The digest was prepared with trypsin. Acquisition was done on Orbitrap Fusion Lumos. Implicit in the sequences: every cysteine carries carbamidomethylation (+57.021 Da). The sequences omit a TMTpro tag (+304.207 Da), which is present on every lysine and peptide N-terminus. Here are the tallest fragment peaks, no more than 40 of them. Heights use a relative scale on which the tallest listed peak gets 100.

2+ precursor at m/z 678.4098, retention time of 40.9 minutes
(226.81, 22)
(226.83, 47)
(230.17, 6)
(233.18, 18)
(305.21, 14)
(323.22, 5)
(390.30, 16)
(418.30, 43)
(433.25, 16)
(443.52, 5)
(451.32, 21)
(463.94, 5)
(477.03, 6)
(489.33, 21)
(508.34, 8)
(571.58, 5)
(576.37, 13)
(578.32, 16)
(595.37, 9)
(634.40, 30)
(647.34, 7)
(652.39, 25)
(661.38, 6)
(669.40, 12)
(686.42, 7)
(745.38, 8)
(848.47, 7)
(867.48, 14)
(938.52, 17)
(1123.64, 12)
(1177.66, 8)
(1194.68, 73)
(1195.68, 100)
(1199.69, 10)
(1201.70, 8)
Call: LASQGSGK - 0.99
Modifications: only the fixed ones
Molecular formula: C46[13C]14H104N12[15N]4O18
Calculated monoisotopic mass: 1354.8066 Da
Intensity explained: 36%
Bond coverage: 7 of 7
Assigned peaks:
(226.81, 22) [unknown]
(226.83, 47) [unknown]
(230.17, 6) [unknown]
(233.18, 18) [unknown]
(305.21, 14) [tag ion]
(323.22, 5) [unknown]
(390.30, 16) [a(1)]
(418.30, 43) [b(1)]
(433.25, 16) [unknown]
(443.52, 5) [unknown]
(451.32, 21) [y(1)]
(463.94, 5) [unknown]
(477.03, 6) [unknown]
(489.33, 21) [b(2)]
(508.34, 8) [y(2)]
(571.58, 5) [unknown]
(576.37, 13) [b(3)]
(578.32, 16) [unknown]
(595.37, 9) [y(3)]
(634.40, 30) [unknown]
(647.34, 7) [unknown]
(652.39, 25) [y(4)]
(661.38, 6) [unknown]
(669.40, 12) [precursor-H2O++]
(686.42, 7) [b(4)-H2O]
(745.38, 8) [unknown]
(848.47, 7) [b(6)]
(867.48, 14) [y(6)]
(938.52, 17) [y(7)]
(1123.64, 12) [unknown]
(1177.66, 8) [unknown]
(1194.68, 73) [unknown]
(1195.68, 100) [unknown]
(1199.69, 10) [unknown]
(1201.70, 8) [unknown]